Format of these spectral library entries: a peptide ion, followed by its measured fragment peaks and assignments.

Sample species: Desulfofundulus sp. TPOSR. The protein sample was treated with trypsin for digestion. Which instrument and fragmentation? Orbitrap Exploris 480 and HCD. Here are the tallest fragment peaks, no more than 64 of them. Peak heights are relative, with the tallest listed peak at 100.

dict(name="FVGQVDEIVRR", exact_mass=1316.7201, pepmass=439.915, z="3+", mz=np.array([102.056, 104.054, 120.081, 129.066, 129.103, 130.087, 136.076, 141.067, 143.119, 147.113, 157.134, 173.094, 175.120, 185.166, 186.088, 197.129, 215.140, 219.150, 225.124, 243.135, 247.145, 250.119, 260.198, 267.151, 272.191, 278.115, 301.663, 336.713, 339.168, 359.267, 377.182, 443.760, 457.212, 473.773, 474.233, 490.293, 502.235, 507.793, 518.780, 522.330, 527.792, 536.301, 556.280, 558.822, 582.293, 583.297, 584.295, 585.835, 619.345, 636.374, 647.353, 676.371, 696.355, 730.365, 731.373, 747.400, 749.465, 767.389, 770.421, 847.471, 869.481, 870.499, 897.482, 915.499]), intensity=np.array([6, 4, 71, 3, 12, 12, 15, 3, 3, 31, 3, 4, 10, 3, 9, 33, 18, 30, 9, 2, 5, 3, 25, 6, 2, 5, 3, 14, 20, 18, 8, 6, 2, 3, 7, 3, 9, 4, 3, 16, 3, 100, 12, 3, 4, 8, 10, 17, 7, 26, 4, 3, 10, 3, 6, 2, 4, 11, 5, 4, 4, 2, 4, 3]), assignment=["immonium E", "", "immonium F", "", "", "", "", "", "", "", "", "", "y1", "", "", "", "", "a2", "", "", "b2", "", "", "", "y4^2", "", "", "y5^2", "", "", "", "y7^2", "", "", "", "", "", "y8^2", "", "", "y9-NH3^2", "y9^2", "", "", "", "", "", "y10^2", "", "", "", "", "", "", "", "", "", "", "y6-NH3", "", "y7-NH3", "", "", ""])
Est. probability: 99%

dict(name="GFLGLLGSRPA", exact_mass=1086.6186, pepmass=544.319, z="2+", mz=np.array([102.056, 115.087, 120.081, 129.103, 143.118, 147.114, 157.135, 175.119, 177.103, 183.114, 185.130, 187.109, 201.125, 205.098, 213.088, 215.140, 229.119, 273.162, 284.199, 285.159, 318.183, 375.201, 386.246, 388.229, 430.240, 434.221, 443.270, 443.743, 452.751, 460.293, 479.266, 487.264, 535.305, 550.316, 565.260, 584.369, 599.851, 600.348, 622.284, 662.364, 664.379, 664.871, 680.374, 689.381, 690.398, 713.436, 742.422, 770.456, 775.447, 803.482, 858.258, 859.270, 859.462, 860.258, 883.542, 901.537, 904.490, 957.279, 957.517, 973.287, 973.526, 974.287, 975.286, 975.534]), intensity=np.array([7, 7, 39, 24, 8, 9, 18, 24, 33, 8, 16, 14, 16, 32, 7, 6, 9, 14, 9, 7, 11, 10, 11, 7, 9, 25, 9, 7, 26, 19, 13, 100, 8, 6, 9, 6, 11, 85, 10, 11, 9, 15, 11, 6, 9, 22, 16, 96, 25, 7, 19, 26, 7, 17, 21, 7, 39, 7, 11, 28, 9, 42, 44, 19]), assignment=["", "", "immonium F", "", "", "", "", "", "a2", "", "", "y2", "", "b2", "", "", "", "", "internal LGL", "", "b3", "b4", "", "", "y4", "", "", "", "", "", "", "y5", "precursor-H2O^2", "", "", "", "", "y6", "", "", "", "", "", "", "", "y7", "", "y8", "", "", "", "", "", "", "y9", "b9", "", "", "", "", "", "", "", ""])
Est. probability: 99%

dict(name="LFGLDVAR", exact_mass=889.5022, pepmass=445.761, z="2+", mz=np.array([120.081, 143.119, 175.119, 183.113, 200.140, 205.098, 229.131, 233.166, 246.157, 261.161, 286.141, 289.163, 318.182, 345.226, 357.216, 389.215, 394.211, 454.240, 456.247, 460.254, 504.766, 554.304, 573.339, 613.330, 630.359, 720.368, 760.406, 777.428, 787.406, 819.435]), intensity=np.array([39, 2, 7, 2, 4, 2, 2, 38, 2, 9, 3, 4, 5, 12, 1, 1, 1, 1, 1, 13, 4, 3, 7, 2, 100, 1, 1, 33, 1, 2]), assignment=["immonium F", "", "y1", "", "", "internal FG", "y2-NH3", "a2", "y2", "b2", "internal GLD", "", "b3", "y3", "", "y7^2", "", "", "", "y4", "", "", "y5", "y6-NH3", "y6", "", "y7-NH3", "y7", "", ""])
Est. probability: 99%

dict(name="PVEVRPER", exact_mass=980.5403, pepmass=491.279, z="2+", mz=np.array([104.053, 110.072, 110.488, 112.088, 120.082, 126.092, 129.103, 136.076, 137.718, 169.135, 175.120, 197.129, 207.084, 237.201, 312.169, 326.173, 328.698, 374.212, 389.253, 401.216, 434.239, 442.755, 448.706, 461.264, 469.719, 482.278, 482.770, 483.266, 487.502, 540.290, 552.320, 581.343, 602.305, 616.637, 622.312, 639.357, 656.386, 662.329, 682.484, 725.397, 735.346, 768.402, 775.410, 779.445, 785.436, 807.441, 812.419, 824.471, 825.451, 864.383, 867.479]), intensity=np.array([24, 15, 7, 12, 15, 14, 26, 32, 7, 82, 92, 50, 11, 8, 19, 18, 100, 12, 11, 27, 9, 9, 8, 8, 14, 34, 81, 32, 10, 11, 15, 21, 10, 16, 9, 24, 9, 49, 9, 21, 13, 68, 39, 17, 12, 58, 10, 12, 26, 9, 27]), assignment=["", "", "", "immonium R-NH3", "", "", "", "", "", "a2", "y1", "b2", "", "", "", "b3", "y5^2", "", "", "y3", "y7-NH3^2", "y7^2", "", "", "", "precursor-H2O^2", "precursor-NH3^2", "", "", "y4-NH3", "", "b5", "", "", "", "y5-NH3", "y5", "", "", "", "", "y6-NH3", "", "a7", "y6", "b7", "", "", "", "", "y7-NH3"])
Est. probability: 98%

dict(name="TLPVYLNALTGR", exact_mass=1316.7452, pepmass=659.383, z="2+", mz=np.array([100.836, 101.071, 102.056, 110.072, 120.082, 122.629, 129.102, 136.076, 143.118, 155.082, 169.134, 172.109, 175.120, 182.093, 183.151, 185.166, 187.145, 197.129, 200.105, 215.139, 228.136, 231.114, 232.142, 312.193, 333.190, 360.194, 388.231, 445.282, 446.278, 473.279, 499.270, 508.718, 517.304, 552.316, 616.343, 630.356, 631.355, 641.332, 653.338, 653.667, 654.001, 743.441, 743.887, 744.441, 774.440, 775.422, 779.431, 793.428, 831.922, 842.509, 888.461, 890.496, 892.565, 907.267, 907.503, 923.987, 970.561, 971.558, 972.522, 1001.537, 1006.574, 1017.411, 1086.586, 1103.624]), intensity=np.array([3, 6, 3, 3, 9, 3, 12, 12, 2, 3, 52, 3, 6, 3, 3, 2, 46, 38, 4, 15, 3, 3, 3, 3, 7, 21, 3, 3, 9, 6, 2, 4, 11, 55, 3, 11, 40, 4, 6, 5, 3, 13, 3, 41, 3, 3, 3, 3, 8, 6, 5, 3, 3, 3, 100, 3, 3, 4, 3, 3, 21, 3, 3, 58]), assignment=["", "", "", "", "", "", "", "immonium Y", "", "", "", "", "y1", "", "", "", "a2", "b2-H2O", "", "b2", "internal LN", "", "y2", "b3", "y3", "internal PVY", "", "", "y4", "internal LPVY", "", "", "", "y10^2", "", "", "y6", "", "", "", "", "", "", "y7", "", "", "", "", "", "", "", "", "", "", "y8", "", "", "", "", "", "y9", "", "", "y10"])
Est. probability: 99%

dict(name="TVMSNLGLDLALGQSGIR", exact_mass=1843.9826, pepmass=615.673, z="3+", mz=np.array([101.072, 104.054, 108.885, 117.103, 120.082, 129.103, 136.077, 143.118, 157.134, 171.113, 173.129, 175.120, 185.128, 201.124, 228.136, 229.120, 272.174, 286.143, 299.174, 300.155, 310.077, 332.167, 333.124, 345.227, 352.181, 399.231, 418.221, 432.257, 446.213, 466.228, 470.256, 533.243, 560.319, 568.339, 570.379, 600.311, 611.301, 617.338, 629.305, 646.323, 669.444, 685.326, 686.324, 696.414, 703.347, 708.895, 730.424, 731.441, 732.426, 784.477, 801.462, 809.924, 815.463, 816.422, 827.414, 897.555, 898.457, 914.535, 931.457, 1029.572, 1033.576, 1069.646, 1115.594, 1199.676]), intensity=np.array([4, 4, 2, 3, 2, 7, 3, 4, 5, 3, 34, 7, 5, 22, 7, 4, 4, 5, 5, 4, 2, 3, 4, 7, 2, 3, 3, 12, 3, 3, 3, 3, 14, 2, 5, 8, 3, 100, 3, 6, 3, 3, 4, 3, 4, 4, 57, 18, 4, 5, 30, 4, 2, 3, 3, 3, 3, 4, 17, 9, 3, 3, 3, 5]), assignment=["immonium Q", "immonium M", "", "", "", "", "", "internal LG-CO", "internal LA-CO", "internal LG", "a2", "y1", "internal LA", "b2", "internal NL", "internal LD", "", "internal GLD", "internal LGQ", "internal DLA", "", "b3", "internal MSN", "y3", "", "", "", "y4", "", "", "", "b5", "y5", "", "", "y6-NH3", "", "y6", "b6-NH3", "b6", "", "b7-H2O", "b7-NH3", "", "b7", "", "y7", "", "", "", "y8", "", "", "b8", "", "", "", "y9", "b9", "y10", "", "", "b11", "y12"])
Est. probability: 99%